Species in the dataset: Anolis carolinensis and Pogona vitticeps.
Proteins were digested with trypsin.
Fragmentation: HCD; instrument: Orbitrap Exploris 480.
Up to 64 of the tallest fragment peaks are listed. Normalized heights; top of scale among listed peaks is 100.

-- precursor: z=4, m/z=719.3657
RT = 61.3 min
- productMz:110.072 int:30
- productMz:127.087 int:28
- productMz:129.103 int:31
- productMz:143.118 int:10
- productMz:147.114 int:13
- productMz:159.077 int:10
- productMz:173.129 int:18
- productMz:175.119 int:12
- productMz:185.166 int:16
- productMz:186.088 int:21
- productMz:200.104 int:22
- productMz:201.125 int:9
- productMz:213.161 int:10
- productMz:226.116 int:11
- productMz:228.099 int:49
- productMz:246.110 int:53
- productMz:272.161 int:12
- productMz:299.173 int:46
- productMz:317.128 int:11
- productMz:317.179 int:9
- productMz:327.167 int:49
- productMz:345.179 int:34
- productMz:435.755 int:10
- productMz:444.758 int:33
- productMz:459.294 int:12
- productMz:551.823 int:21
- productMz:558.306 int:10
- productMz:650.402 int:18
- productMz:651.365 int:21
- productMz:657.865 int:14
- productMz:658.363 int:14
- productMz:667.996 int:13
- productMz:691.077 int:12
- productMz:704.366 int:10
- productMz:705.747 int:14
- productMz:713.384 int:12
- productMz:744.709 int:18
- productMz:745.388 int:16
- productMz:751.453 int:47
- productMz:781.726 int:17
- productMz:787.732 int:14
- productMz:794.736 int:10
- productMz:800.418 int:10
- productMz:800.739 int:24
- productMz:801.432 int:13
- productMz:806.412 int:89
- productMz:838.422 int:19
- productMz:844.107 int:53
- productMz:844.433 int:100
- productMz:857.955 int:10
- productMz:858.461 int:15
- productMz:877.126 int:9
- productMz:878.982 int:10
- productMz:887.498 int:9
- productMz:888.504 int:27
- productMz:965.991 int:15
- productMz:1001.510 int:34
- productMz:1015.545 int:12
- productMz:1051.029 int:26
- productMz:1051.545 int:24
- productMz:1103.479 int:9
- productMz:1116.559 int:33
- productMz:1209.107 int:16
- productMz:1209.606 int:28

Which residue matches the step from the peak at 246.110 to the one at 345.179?
gap=99.069; residue=valine (V); residue mass=99.068

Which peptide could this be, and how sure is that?
SGTVIGQMVATDRDEPDTLHTALKYR (99%)

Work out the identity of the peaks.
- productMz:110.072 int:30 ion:imm. H
- productMz:127.087 int:28 ion:?
- productMz:129.103 int:31 ion:?
- productMz:143.118 int:10 ion:?
- productMz:147.114 int:13 ion:?
- productMz:159.077 int:10 ion:internal-GT
- productMz:173.129 int:18 ion:internal-TV-28
- productMz:175.119 int:12 ion:y1
- productMz:185.166 int:16 ion:internal-VI-28
- productMz:186.088 int:21 ion:internal-GQ
- productMz:200.104 int:22 ion:?
- productMz:201.125 int:9 ion:internal-TV
- productMz:213.161 int:10 ion:internal-VI
- productMz:226.116 int:11 ion:?
- productMz:228.099 int:49 ion:b3-18
- productMz:246.110 int:53 ion:b3
- productMz:272.161 int:12 ion:internal-VAT
- productMz:299.173 int:46 ion:internal-IGQ
- productMz:317.128 int:11 ion:internal-GQM
- productMz:317.179 int:9 ion:?
- productMz:327.167 int:49 ion:b4-18
- productMz:345.179 int:34 ion:b4
- productMz:435.755 int:10 ion:y7-18(2+)
- productMz:444.758 int:33 ion:y7(2+)
- productMz:459.294 int:12 ion:?
- productMz:551.823 int:21 ion:y9(2+)
- productMz:558.306 int:10 ion:?
- productMz:650.402 int:18 ion:y5
- productMz:651.365 int:21 ion:?
- productMz:657.865 int:14 ion:y11(2+)
- productMz:658.363 int:14 ion:y11(2+) iso1
- productMz:667.996 int:13 ion:y17(3+)
- productMz:691.077 int:12 ion:?
- productMz:704.366 int:10 ion:?
- productMz:705.747 int:14 ion:?
- productMz:713.384 int:12 ion:y12-18(2+)
- productMz:744.709 int:18 ion:y19(3+)
- productMz:745.388 int:16 ion:?
- productMz:751.453 int:47 ion:y6
- productMz:781.726 int:17 ion:?
- productMz:787.732 int:14 ion:?
- productMz:794.736 int:10 ion:?
- productMz:800.418 int:10 ion:?
- productMz:800.739 int:24 ion:?
- productMz:801.432 int:13 ion:?
- productMz:806.412 int:89 ion:y21(3+)
- productMz:838.422 int:19 ion:?
- productMz:844.107 int:53 ion:y22(3+)
- productMz:844.433 int:100 ion:?
- productMz:857.955 int:10 ion:y14(2+)
- productMz:858.461 int:15 ion:y14(2+) iso1
- productMz:877.126 int:9 ion:y23(3+)
- productMz:878.982 int:10 ion:?
- productMz:887.498 int:9 ion:?
- productMz:888.504 int:27 ion:y7
- productMz:965.991 int:15 ion:y16(2+)
- productMz:1001.510 int:34 ion:y17(2+)
- productMz:1015.545 int:12 ion:?
- productMz:1051.029 int:26 ion:y18(2+)
- productMz:1051.545 int:24 ion:?
- productMz:1103.479 int:9 ion:?
- productMz:1116.559 int:33 ion:y19(2+)
- productMz:1209.107 int:16 ion:y21(2+)
- productMz:1209.606 int:28 ion:y21(2+) iso1

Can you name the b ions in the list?
b3 and b4.

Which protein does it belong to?
Desmocollin-2-like isoform X1 (LOC110087251, A0A6J0UWW8, Pogona vitticeps), residues 250 to 275.

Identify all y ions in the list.
y1, y5, y6, y7, y9, y11, y14, y16, y17, y18, y19, y21, y22 and y23.